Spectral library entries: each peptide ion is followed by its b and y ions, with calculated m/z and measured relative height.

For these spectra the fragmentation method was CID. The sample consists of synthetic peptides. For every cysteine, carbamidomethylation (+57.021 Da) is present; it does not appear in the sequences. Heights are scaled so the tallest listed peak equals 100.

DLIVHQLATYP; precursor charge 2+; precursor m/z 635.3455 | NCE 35
229.118 / 1.2% [b2]
279.134 / 35.7% [y2]
342.202 / 2.4% [b3]
380.182 / 6.0% [y3]
441.271 / 1.2% [b4]
451.219 / 7.1% [y4]
496.282 / 6.0% [b9^2]
521.290 / 7.1% [y9^2]
564.303 / 21.4% [y5]
578.330 / 100.0% [b5]
706.388 / 1.2% [b6]
819.472 / 14.3% [b7]
829.420 / 2.4% [y7]
890.509 / 21.4% [b8]
928.489 / 2.4% [y8]
991.557 / 70.2% [b9]
1041.573 / 3.6% [y9]
1154.620 / 76.2% [b10]

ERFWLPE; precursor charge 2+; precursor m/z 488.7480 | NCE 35
245.113 / 98.0% [y2]
358.197 / 9.0% [y3]
415.221 / 15.0% [b6^2]
619.299 / 8.0% [b4]
732.383 / 100.0% [b5]

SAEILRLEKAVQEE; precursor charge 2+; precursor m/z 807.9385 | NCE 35
277.103 / 2.0% [y2]
288.119 / 10.0% [b3]
392.240 / 1.0% [b7^2]
401.203 / 12.0% [b4]
405.162 / 10.0% [y3]
504.230 / 6.0% [y4]
514.287 / 11.0% [b5]
520.809 / 3.0% [b9^2]
551.299 / 4.0% [y9^2]
556.327 / 18.0% [b10^2]
575.267 / 7.0% [y5]
605.861 / 8.0% [b11^2]
607.841 / 12.0% [y10^2]
664.383 / 33.0% [y11^2]
669.891 / 10.0% [b12^2]
670.388 / 34.0% [b6]
703.362 / 27.0% [y6]
728.904 / 10.0% [y12^2]
734.412 / 26.0% [b13^2]
764.422 / 4.0% [y13^2]
783.472 / 19.0% [b7]
832.405 / 5.0% [y7]
912.515 / 100.0% [b8]
945.489 / 7.0% [y8]
1040.610 / 68.0% [b9]
1101.590 / 42.0% [y9]
1111.647 / 43.0% [b10]
1210.715 / 97.0% [b11]
1214.674 / 21.0% [y10]
1327.758 / 3.0% [y11]
1338.774 / 5.0% [b12]

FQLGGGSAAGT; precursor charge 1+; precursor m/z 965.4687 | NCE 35
389.218 / 2.0% [b3]
503.261 / 2.0% [b5]
520.236 / 6.0% [y7]
560.283 / 4.0% [b6]
577.258 / 19.0% [y8]
647.315 / 12.0% [b7]
690.342 / 58.0% [y9]
718.352 / 42.0% [b8]
789.389 / 100.0% [b9]
818.400 / 7.0% [y10]
846.410 / 54.0% [b10]

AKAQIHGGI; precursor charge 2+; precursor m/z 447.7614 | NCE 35
132.102 / 2.0% [y1]
189.123 / 2.0% [y2]
200.139 / 23.0% [b2]
246.145 / 9.0% [y3]
256.663 / 1.0% [b5^2]
271.176 / 6.0% [b3]
325.193 / 13.0% [b6^2]
348.195 / 3.0% [y7^2]
353.703 / 15.0% [b7^2]
382.214 / 29.0% [b8^2]
383.204 / 37.0% [y4]
399.235 / 6.0% [b4]
412.243 / 16.0% [y8^2]
496.288 / 20.0% [y5]
512.319 / 14.0% [b5]
624.346 / 12.0% [y6]
649.378 / 35.0% [b6]
695.383 / 100.0% [y7]
706.399 / 3.0% [b7]
763.421 / 2.0% [b8]

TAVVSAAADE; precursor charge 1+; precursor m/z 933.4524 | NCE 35
334.124 / 1.0% [y3]
371.229 / 3.0% [b4]
405.162 / 3.0% [y4]
458.261 / 3.0% [b5]
476.199 / 7.0% [y5]
529.298 / 17.0% [b6]
563.231 / 31.0% [y6]
600.335 / 49.0% [b7]
662.299 / 20.0% [y7]
671.372 / 65.0% [b8]
761.368 / 12.0% [y8]
786.399 / 100.0% [b9]

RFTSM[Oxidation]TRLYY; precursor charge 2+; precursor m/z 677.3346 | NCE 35
304.177 / 5.0% [b2]
345.145 / 29.0% [y2]
370.673 / 2.0% [b6^2]
405.224 / 11.0% [b3]
431.710 / 4.0% [y6^2]
448.724 / 61.0% [b7^2]
458.229 / 4.0% [y3]
475.226 / 5.0% [y7^2]
492.257 / 10.0% [b4]
505.266 / 23.0% [b8^2]
525.750 / 4.0% [y8^2]
586.798 / 100.0% [b9^2]
599.284 / 2.0% [y9^2]
614.330 / 61.0% [y4]
639.292 / 18.0% [b5]
715.377 / 14.0% [y5]
740.340 / 6.0% [b6]
862.413 / 5.0% [y6]
896.441 / 3.0% [b7]
949.445 / 7.0% [y7]
1050.492 / 9.0% [y8]
1197.561 / 32.0% [y9]

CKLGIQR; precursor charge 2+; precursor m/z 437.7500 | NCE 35
175.119 / 6.0% [y1]
289.133 / 20.0% [b2]
293.687 / 2.0% [y5^2]
303.178 / 9.0% [y2]
357.735 / 9.0% [y6^2]
402.217 / 29.0% [b3]
416.262 / 8.0% [y3]
459.238 / 2.0% [b4]
473.283 / 72.0% [y4]
572.323 / 4.0% [b5]
586.367 / 100.0% [y5]
700.381 / 4.0% [b6]
714.462 / 1.0% [y6]

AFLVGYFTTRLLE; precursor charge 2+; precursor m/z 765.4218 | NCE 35
261.145 / 9.0% [y2]
332.197 / 5.0% [b3]
374.229 / 7.0% [y3]
431.265 / 4.0% [b4]
440.250 / 2.0% [y7^2]
488.287 / 3.0% [b5]
530.330 / 7.0% [y4]
550.293 / 2.0% [y9^2]
578.811 / 74.0% [b10^2]
599.827 / 5.0% [y10^2]
631.377 / 13.0% [y5]
635.353 / 92.0% [b11^2]
651.350 / 11.0% [b6]
656.369 / 10.0% [y11^2]
691.895 / 100.0% [b12^2]
729.903 / 9.0% [y12^2]
732.425 / 13.0% [y6]
798.419 / 5.0% [b7]
879.493 / 13.0% [y7]
899.466 / 6.0% [b8]
1000.514 / 4.0% [b9]
1042.557 / 7.0% [y8]
1099.578 / 20.0% [y9]
1156.615 / 27.0% [b10]
1198.647 / 6.0% [y10]
1269.699 / 40.0% [b11]
1382.783 / 2.0% [b12]